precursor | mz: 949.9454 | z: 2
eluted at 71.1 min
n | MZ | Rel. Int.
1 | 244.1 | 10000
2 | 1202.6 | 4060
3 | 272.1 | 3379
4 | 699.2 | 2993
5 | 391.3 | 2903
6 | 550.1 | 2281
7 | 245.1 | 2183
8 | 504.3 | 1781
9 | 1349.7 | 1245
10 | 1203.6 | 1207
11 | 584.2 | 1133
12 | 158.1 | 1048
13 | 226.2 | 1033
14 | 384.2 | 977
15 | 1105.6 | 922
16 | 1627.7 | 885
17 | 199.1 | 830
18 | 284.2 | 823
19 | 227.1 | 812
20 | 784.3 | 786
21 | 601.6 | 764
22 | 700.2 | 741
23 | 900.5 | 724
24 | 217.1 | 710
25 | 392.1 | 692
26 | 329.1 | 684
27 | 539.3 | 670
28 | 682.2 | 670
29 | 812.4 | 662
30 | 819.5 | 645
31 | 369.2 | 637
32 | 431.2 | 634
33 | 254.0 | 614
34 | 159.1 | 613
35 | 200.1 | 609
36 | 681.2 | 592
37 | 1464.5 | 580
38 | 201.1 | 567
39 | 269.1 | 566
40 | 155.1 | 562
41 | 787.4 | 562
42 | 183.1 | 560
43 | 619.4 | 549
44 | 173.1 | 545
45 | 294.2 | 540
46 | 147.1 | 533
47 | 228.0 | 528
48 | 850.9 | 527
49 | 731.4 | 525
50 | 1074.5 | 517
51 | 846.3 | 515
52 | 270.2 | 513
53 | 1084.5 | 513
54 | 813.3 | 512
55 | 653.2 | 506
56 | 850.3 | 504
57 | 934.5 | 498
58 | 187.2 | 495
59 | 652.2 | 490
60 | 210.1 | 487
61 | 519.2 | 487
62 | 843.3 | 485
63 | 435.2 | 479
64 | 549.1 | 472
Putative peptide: [+57.0215]-TLYDFPGNDAEDLPFK
Reliability: good
PTMs: carbamidomethylation on the N-terminus
Molecular formula: C87H123N19O29
Calculated mass: 1897.8734 Da
Precursor error: +1.5 ppm
Bonds covered: 13 of 15
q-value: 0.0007
Observed mass: 1897.876 Da
Residues whose order the peaks leave open: G7-N8, A10-E11
Peak assignments:
y1 147.1
b1 159.1
a2 244.1
b2-H2O 254.0
b2 272.1
y2 294.2
y3 391.3
y3 iso1 392.1
b3 435.2
y4 504.3
b4 550.1
y5 619.4
y6-NH3 731.4
y7 819.5
y8 934.5
y10 1105.6
y11 1202.6
y11 iso1 1203.6
y12 1349.7
y13 1464.5
y14 1627.7

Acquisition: Peptides were produced with trypsin as the protease. Fragmentation was carried out by HCD. Expect fragment mass errors of up to 0.5 m/z.